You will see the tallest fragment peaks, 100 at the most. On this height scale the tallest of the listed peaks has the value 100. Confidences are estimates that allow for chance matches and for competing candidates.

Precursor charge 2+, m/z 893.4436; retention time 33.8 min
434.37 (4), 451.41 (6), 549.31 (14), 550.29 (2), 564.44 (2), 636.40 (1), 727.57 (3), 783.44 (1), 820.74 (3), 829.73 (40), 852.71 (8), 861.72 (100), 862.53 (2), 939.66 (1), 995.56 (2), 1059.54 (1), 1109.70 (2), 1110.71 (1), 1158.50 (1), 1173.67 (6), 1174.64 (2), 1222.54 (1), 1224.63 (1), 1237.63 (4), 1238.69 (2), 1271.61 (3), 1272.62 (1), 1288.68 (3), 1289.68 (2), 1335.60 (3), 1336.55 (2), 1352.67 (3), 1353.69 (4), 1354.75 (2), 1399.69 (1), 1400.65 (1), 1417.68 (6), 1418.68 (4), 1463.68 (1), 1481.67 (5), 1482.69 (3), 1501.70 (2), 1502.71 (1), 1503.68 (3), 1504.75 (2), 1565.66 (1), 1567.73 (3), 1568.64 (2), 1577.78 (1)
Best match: [iTRAQ8plex]-EDSM[Oxidation]M[Oxidation]EYLK[iTRAQ8plex] (90%)
Formula: C62[13C]14H124N16[15N]2O26S2
Calculated mass: 1784.8786 Da
Precursor mass error: -3.3 ppm
Matched intensity: 14%
Bond coverage: 5 of 8
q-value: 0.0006
Protein: Radixin (Rdx, Q5PQK5)
Position in protein: 226-234
Residues the ladder does not order: S3-E6
Peak labels: 451.41 y1+; 564.44 y2+; 727.57 y3+; 1237.63 y7+; 1352.67 y8+; 549.31 b2+; 1222.54 b7+; 550.29 b2+ iso1; 1238.69 y7+ iso1

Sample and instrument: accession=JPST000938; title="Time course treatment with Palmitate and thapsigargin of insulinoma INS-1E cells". The sample was obtained from Rattus rattus. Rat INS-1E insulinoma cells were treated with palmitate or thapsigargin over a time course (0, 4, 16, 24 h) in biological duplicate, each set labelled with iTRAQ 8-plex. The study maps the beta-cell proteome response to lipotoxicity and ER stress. The sample: material: INS-1E insulinoma cells; strain: INS-1E. Digest: trypsin. These are CID spectra acquired on LTQ Orbitrap Velos. Fragment masses are of low resolution, good to about 0.5 m/z.